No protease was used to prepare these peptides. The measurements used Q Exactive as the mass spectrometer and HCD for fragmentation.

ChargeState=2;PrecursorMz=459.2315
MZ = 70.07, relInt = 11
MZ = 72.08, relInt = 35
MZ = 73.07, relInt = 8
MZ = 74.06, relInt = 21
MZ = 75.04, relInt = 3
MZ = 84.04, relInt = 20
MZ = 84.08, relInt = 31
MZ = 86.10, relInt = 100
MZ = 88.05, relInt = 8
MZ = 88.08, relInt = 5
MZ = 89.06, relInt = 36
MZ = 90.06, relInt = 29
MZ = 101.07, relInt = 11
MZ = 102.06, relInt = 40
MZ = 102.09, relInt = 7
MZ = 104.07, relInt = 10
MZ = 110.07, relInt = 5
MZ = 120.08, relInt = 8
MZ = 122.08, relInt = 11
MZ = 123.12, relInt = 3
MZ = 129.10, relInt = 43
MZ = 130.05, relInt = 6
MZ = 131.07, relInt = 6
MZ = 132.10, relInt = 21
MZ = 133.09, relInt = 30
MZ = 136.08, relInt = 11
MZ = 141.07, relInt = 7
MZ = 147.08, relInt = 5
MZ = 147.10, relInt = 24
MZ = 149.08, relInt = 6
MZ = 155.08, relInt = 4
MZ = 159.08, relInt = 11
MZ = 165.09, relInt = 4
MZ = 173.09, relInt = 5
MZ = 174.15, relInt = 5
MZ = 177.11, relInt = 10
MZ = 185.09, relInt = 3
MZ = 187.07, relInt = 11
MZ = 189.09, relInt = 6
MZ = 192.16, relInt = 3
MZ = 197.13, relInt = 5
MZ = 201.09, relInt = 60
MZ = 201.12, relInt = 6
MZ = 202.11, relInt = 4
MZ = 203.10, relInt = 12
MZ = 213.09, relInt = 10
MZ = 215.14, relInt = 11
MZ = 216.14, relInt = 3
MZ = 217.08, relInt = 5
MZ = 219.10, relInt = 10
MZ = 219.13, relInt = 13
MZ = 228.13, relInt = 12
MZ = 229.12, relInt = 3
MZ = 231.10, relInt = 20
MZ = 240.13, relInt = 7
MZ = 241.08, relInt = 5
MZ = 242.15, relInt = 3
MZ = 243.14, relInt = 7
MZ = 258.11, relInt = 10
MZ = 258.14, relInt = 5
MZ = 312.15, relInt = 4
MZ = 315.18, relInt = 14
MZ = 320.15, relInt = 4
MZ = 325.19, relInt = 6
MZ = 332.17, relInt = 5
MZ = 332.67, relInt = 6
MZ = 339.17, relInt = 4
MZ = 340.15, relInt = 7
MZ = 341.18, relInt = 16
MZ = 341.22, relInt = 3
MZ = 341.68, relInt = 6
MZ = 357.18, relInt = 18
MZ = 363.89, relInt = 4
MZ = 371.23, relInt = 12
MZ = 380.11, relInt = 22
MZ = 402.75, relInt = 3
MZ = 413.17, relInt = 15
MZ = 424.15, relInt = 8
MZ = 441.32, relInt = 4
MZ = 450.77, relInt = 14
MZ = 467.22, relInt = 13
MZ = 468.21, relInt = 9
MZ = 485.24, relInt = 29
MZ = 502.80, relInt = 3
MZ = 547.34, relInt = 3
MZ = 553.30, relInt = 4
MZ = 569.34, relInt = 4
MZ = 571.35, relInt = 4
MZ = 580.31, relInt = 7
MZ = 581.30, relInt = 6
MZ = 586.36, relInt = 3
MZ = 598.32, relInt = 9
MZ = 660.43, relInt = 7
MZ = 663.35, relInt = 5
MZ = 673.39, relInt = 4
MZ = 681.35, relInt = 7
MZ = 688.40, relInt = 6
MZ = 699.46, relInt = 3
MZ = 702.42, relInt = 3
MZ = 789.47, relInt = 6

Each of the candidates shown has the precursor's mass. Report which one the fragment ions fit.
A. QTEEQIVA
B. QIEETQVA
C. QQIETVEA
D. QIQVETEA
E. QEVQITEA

E

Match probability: 0.99
Annotation: y1 at 90.06 | y2 at 219.10 | y3 at 320.15 | b2 at 258.11 | b3 at 357.18 | b4 at 485.24 | b5 at 598.32 | y2-H2O at 201.09 | b2-NH3 at 241.08 | b3-H2O at 339.17 | b3-NH3 at 340.15 | b4-H2O at 467.22 | b4-NH3 at 468.21 | b5-H2O at 580.31 | b5-NH3 at 581.30 | b6-H2O at 681.35 | a1 at 101.07 | internal-VQI at 341.22 | Imm-V at 72.08 | Imm-T at 74.06 | Imm-E-H2O at 84.04 | Imm-L/I at 86.10 | Imm-E at 102.06